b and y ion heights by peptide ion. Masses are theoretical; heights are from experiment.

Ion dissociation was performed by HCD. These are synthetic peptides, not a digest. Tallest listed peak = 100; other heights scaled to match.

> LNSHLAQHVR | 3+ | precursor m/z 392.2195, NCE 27
175.119 20 y1
206.127 11 y3++
228.134 14 b2
274.187 17 y2
305.675 7 y5++
315.166 1 b3
318.677 1 b6++
362.217 12 y6++
411.246 34 y3
430.746 69 y7++
451.236 2 b8++
452.225 13 b4
474.262 61 y8++
531.284 100 y9++
539.305 26 y4
565.309 2 b5
610.342 76 y5
636.346 4 b6
723.426 62 y6
764.405 2 b7
860.485 6 y7

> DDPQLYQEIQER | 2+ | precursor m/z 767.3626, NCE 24
175.119 2 y1
304.162 3 y2
328.114 1 b3
432.220 8 y3
456.173 13 b4
545.304 5 y4
569.257 21 b5
652.336 100 y10++
674.347 9 y5
709.849 1 y11++
732.320 9 b6
802.405 20 y6
860.378 3 b7
965.469 39 y7
989.421 3 b8
1078.553 15 y8
1102.505 3 b9
1206.611 3 y9

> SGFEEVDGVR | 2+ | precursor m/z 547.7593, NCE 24
145.061 7 b2
175.119 12 y1
274.187 2 y2
292.129 43 b3
331.209 25 y3
402.198 4 y7++
421.172 25 b4
446.236 52 y4
475.733 65 y8++
504.243 5 y9++
545.304 66 y5
550.214 21 b5
649.283 8 b6
674.347 100 y6
764.310 4 b7
803.389 98 y7
920.400 3 b9
950.458 10 y8
1007.479 4 y9

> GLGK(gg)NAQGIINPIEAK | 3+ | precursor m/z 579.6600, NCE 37
147.113 10 y1
171.113 18 b2
218.150 19 y2
228.134 23 b3
279.168 9 y5++
328.180 1 b6++
347.193 27 y3
460.277 9 y4
470.272 10 b4
557.329 100 y5
584.315 5 b5
655.352 12 b6
671.372 48 y6
755.423 3 y13++
783.411 7 b7
784.456 41 y7
840.432 19 b8
897.540 4 y8
953.516 8 b9
954.562 22 y9
1082.620 3 y10
1153.658 2 y11
1267.700 2 y12

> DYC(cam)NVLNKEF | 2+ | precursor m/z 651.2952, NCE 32
166.086 100 y1
279.098 27 b2
423.224 31 y3
439.128 27 b3
537.267 21 y4
553.171 12 b4
650.351 24 y5
652.240 28 b5
749.419 8 y6
765.324 6 b6
863.462 13 y7
1023.493 8 y8
1136.504 10 b9

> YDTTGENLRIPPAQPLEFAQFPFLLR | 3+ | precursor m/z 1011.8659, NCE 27
175.119 17 y1
279.098 23 b2
288.203 14 y2
323.208 2 y5++
380.145 11 b3
396.742 1 y6++
401.287 5 y3
481.193 2 b4
525.746 4 b9++
538.214 2 b5
548.355 5 y4
569.824 1 y9++
582.288 5 b10++
630.815 17 b11++
634.345 1 y10++
645.408 93 y5
667.257 5 b6
679.341 6 b12++
714.859 12 b13++
739.414 81 y12++
778.889 57 b14++
781.300 2 b7
792.477 71 y6
803.443 4 y13++
827.415 15 b15++
883.957 13 b16++
887.488 3 y15++
894.384 5 b8
920.535 73 y7
936.014 98 y16++
948.479 20 b17++
991.572 67 y8
992.556 40 y17++
1022.013 8 b18++
1050.485 34 b9
1057.531 11 b19++
1070.607 15 y18++
1121.561 5 b20++
1127.149 7 y19++
1138.641 74 y9
1163.569 100 b10
1184.170 12 y20++
1195.095 6 b21++
1248.692 5 y21++
1260.622 4 b11
1267.683 48 y10
1277.203 18 y22++
1327.726 8 y23++
1378.250 6 y24++
1380.767 11 y11
1428.712 24 b13
1435.764 2 y25++
1477.820 81 y12
1556.770 77 b14
1605.879 3 y13
1676.916 2 y14
1766.907 2 b16
1773.969 3 y15
1895.950 3 b17

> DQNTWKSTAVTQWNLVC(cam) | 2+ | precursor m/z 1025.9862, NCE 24
179.048 19 y1
244.093 5 b2
278.117 22 y2
358.136 2 b3
391.201 6 y3
459.183 7 b4
505.244 8 y4
645.263 7 b5
680.828 5 b12++
691.323 11 y5
773.358 3 b6
773.868 9 b13++
819.382 6 y6
830.889 25 b14++
860.390 4 b7
887.431 100 b15++
904.443 1 y15++
920.429 21 y7
936.966 25 b16++
961.437 6 b8
1019.498 3 y8
1032.474 12 b9
1090.535 2 y9
1131.543 36 b10
1232.591 10 b11
1278.615 1 y11
1360.649 14 b12
1406.710 4 y12
1546.729 10 b13
1592.789 2 y13
1660.771 5 b14
1773.855 6 b15
1872.924 2 b16

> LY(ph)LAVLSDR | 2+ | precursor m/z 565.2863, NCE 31
175.119 16 y1
290.146 4 y2
357.121 100 b2
377.178 24 y3
470.205 40 b3
490.262 56 y4
541.242 31 b4
589.330 46 y5
640.311 7 b5
660.367 66 y6
753.395 2 b6
773.452 98 y7
1016.481 33 y8

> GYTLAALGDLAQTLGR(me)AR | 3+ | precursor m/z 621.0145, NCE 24
221.092 10 b2
322.140 15 b3
435.224 3 b4
500.307 3 y9++
506.261 4 b5
557.820 4 y10++
577.298 4 b6
586.331 46 y11++
642.873 28 y12++
678.391 64 y13++
690.382 3 b7
713.910 100 y14++
770.452 39 y15++
820.976 45 y16++

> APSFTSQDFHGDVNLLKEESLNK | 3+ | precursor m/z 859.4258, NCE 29
147.113 24 y1
169.097 24 b2
256.129 18 b3
261.156 18 y2
461.272 12 y4
504.245 6 b5
590.314 12 y5
594.335 6 y10++
643.869 18 y11++
645.773 6 b12++
719.357 35 y6
729.894 18 y13++
752.329 12 b14++
798.423 24 y14++
834.363 18 b8
847.452 35 y7
871.957 24 y15++
929.460 29 b17++
960.536 24 y8
993.500 12 y17++
1037.016 53 y18++
1058.503 12 b19++
1087.540 65 y19++
1158.561 6 b21++
1161.074 41 y20++
1204.590 100 y21++
1215.582 6 b22++
1253.116 6 y22++
1286.731 12 y11
1458.780 18 y13

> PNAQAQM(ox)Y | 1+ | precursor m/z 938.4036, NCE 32
212.103 62 b2
283.140 93 b3
329.117 32 y2
411.199 100 b4
457.175 20 y3
482.236 73 b5
610.294 42 b6

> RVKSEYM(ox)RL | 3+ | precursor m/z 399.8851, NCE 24
132.102 3 y1
192.640 5 b3++
236.156 28 b4++
256.177 22 b2
288.203 10 y2
299.655 15 y4++
300.677 45 b5++
382.208 22 b6++
384.272 85 b3
407.692 12 y6++
435.238 48 y3
471.304 8 b4
471.739 5 y7++
533.777 3 b8++
598.302 100 y4
600.346 12 b5
727.344 17 y5
814.376 12 y6

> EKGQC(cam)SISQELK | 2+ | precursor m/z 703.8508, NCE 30
147.113 32 y1
258.145 13 b2
260.197 30 y2
315.166 7 b3
389.239 10 y3
443.225 4 b4
517.298 6 y4
574.256 8 b10++
604.330 40 y5
639.330 41 y11++
717.414 9 y6
803.372 7 b7
804.446 28 y7
890.404 12 b8
964.477 43 y8
1018.462 6 b9
1092.535 13 y9
1147.505 15 b10
1149.557 100 y10
1260.589 9 b11

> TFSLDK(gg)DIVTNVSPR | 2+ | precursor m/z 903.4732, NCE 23
272.172 42 y2
336.155 14 b3
359.204 89 y3
458.272 15 y4
564.266 13 b5
572.315 38 y5
673.363 82 y6
735.899 13 y12++
772.431 57 y7
779.415 100 y13++
806.404 32 b6
921.431 13 b7
1000.542 48 y9
1034.515 46 b8
1133.584 53 b9
1234.631 16 b10
1242.680 30 y10
1357.707 35 y11
1447.743 53 b12
1534.775 22 b13